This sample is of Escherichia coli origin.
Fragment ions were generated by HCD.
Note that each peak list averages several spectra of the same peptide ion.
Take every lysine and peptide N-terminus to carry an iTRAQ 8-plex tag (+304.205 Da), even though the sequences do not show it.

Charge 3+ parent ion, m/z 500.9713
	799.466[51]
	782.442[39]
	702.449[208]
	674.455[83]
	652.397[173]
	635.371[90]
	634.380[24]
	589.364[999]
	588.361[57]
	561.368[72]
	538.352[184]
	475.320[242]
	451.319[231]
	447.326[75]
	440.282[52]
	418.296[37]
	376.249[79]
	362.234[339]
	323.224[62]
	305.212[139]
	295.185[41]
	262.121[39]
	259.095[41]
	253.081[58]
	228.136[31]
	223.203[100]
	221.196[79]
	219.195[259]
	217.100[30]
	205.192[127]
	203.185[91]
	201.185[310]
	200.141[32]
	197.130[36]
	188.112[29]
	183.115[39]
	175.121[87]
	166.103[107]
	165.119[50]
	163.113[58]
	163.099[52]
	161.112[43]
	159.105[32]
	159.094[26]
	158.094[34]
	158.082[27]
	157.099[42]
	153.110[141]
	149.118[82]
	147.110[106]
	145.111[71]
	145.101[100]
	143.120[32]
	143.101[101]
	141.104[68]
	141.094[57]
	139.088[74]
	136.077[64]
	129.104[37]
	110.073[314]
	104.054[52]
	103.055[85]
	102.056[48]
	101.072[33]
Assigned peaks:
451.319 y1 +K
538.352 y2 +S
652.397 y3 +N
799.466 y4 +F
362.234 b1 +G
475.320 b2 +L
589.364 b3 +N
702.449 b4 +I
634.380 y3-H2O
635.371 y3-NH3
782.442 y4-NH3
447.326 a2
561.368 a3
674.455 a4
200.141 internal LN-CO
228.136 internal LN
262.121 internal FN
305.212 whole tag
Candidate: GLNIFNSK (99%)
Formula: C54[13C]14H113N17[15N]2O18
Monoisotopic mass: 1499.8921 Da
Matched intensity: 46%
From protein: Aminopeptidase N (pepN, P04825)
Position in protein: 267-274